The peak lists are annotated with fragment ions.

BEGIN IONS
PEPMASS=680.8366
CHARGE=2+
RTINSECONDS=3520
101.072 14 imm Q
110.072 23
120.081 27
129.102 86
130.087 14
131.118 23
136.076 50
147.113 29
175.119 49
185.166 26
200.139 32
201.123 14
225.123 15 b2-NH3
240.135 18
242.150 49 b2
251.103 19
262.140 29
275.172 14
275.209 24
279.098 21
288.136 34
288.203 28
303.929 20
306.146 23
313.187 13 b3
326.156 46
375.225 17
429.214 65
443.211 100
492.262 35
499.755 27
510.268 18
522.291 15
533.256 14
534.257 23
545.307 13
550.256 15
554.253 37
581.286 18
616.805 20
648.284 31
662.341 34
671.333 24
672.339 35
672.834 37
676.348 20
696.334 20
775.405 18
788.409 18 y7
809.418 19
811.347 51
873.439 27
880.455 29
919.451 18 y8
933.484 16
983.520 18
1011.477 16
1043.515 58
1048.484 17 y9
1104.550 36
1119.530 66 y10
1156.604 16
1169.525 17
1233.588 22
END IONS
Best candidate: LQAEMSRPVMQA
P(correct): 70%
Alternative assignments: something unlisted, probability 30%
Apparently also in the isolation window: RHEMPPHIYAIADTAYR, charge 3, m/z 681.01; its peaks: y1 175.12, y4 510.27, b4 554.25, y6 696.33, y7 809.42, y8 880.46, y9 1043.52, y10 1156.60

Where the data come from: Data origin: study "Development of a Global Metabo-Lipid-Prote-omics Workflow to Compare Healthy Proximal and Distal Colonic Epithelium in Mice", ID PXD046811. Derived from Mus musculus. The sample was digested using trypsin. MS/MS on Q Exactive HF-X, fragmentation by HCD.